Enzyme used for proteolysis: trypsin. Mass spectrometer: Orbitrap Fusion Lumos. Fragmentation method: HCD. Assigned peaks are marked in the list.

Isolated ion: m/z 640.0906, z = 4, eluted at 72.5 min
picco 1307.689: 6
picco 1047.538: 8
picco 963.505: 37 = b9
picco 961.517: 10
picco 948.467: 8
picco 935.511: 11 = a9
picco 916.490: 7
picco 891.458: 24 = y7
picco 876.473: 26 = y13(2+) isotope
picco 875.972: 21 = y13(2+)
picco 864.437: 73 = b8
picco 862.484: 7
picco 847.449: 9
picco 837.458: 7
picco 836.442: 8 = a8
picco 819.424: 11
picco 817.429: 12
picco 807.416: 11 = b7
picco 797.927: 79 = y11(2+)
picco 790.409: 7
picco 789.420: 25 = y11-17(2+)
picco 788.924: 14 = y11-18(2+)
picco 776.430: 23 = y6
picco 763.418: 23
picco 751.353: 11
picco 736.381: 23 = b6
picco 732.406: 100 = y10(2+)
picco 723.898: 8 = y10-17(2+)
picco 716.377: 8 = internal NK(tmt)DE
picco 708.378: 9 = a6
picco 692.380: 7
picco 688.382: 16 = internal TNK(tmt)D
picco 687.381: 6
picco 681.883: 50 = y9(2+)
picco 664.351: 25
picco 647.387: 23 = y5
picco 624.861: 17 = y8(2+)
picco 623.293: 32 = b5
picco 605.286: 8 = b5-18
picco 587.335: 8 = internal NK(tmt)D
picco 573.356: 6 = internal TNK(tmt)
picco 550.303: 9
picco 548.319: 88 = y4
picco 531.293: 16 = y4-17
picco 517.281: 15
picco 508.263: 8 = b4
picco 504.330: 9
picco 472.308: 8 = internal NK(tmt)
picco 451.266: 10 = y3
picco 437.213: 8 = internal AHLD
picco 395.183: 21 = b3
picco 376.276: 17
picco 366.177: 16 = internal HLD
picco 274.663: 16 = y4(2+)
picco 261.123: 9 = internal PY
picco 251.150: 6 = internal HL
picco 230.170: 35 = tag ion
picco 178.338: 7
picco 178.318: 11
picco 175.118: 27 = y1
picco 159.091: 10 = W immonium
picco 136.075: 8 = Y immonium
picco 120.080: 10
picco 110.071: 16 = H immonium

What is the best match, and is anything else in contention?
WAHLDIAGVMTNK(tmt)DEVPYLR
Probability correct: 0.99
Also possible: none found

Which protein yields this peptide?
Cytosol aminopeptidase (LAP3, P28838), residues 477 to 496.

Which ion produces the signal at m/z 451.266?
m/z 451.266 is y3: the last 3 residues (YLR), charge 1+.

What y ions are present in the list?
y1, y3, y4, y5, y6, y7, y8, y9, y10, y11 and y13.